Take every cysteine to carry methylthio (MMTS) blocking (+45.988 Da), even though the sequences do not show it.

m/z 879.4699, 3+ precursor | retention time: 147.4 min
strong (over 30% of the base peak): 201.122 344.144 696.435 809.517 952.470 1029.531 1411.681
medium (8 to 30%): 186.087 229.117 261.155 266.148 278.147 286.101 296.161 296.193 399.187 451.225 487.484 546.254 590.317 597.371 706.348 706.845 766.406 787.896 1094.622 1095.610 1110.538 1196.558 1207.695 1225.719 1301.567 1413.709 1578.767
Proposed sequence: KAINAVVISESLPGFSAGETSGFLNK
Chance of being right: 90%
Molecular formula: C118H190N30O38
Monoisotopic mass: 2635.3857 Da
Precursor error: +0.8 ppm
Bonds covered: 8 of 25
Protein match: Myosin-2 (MYO2, P19524)
Protein positions: 1320-1345
Precursor neutral mass: 2635.388 Da
Fragment ions: 186.087 -> internal NA, 201.122 -> internal IS, 261.155 -> y2, 296.193 -> b3-NH3, 597.371 -> b6, 696.435 -> b7, 706.348 -> y14 2+, 706.845 -> y14 2+ isotope, 766.406 -> y7, 809.517 -> b8, 952.470 -> y9, 1094.622 -> b11-H2O, 1095.610 -> b11-NH3, 1110.538 -> y11, 1207.695 -> b12-H2O, 1225.719 -> b12, 1411.681 -> y14

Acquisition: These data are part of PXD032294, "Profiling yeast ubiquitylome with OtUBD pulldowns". The sample derives from Saccharomyces cerevisiae. Experimental condition: material: whole cell lysate, affinity pulldown eluate; medium: YPD; time: mid-exponential phase. The proteins had been digested by trypsin. Instrument: Q Exactive.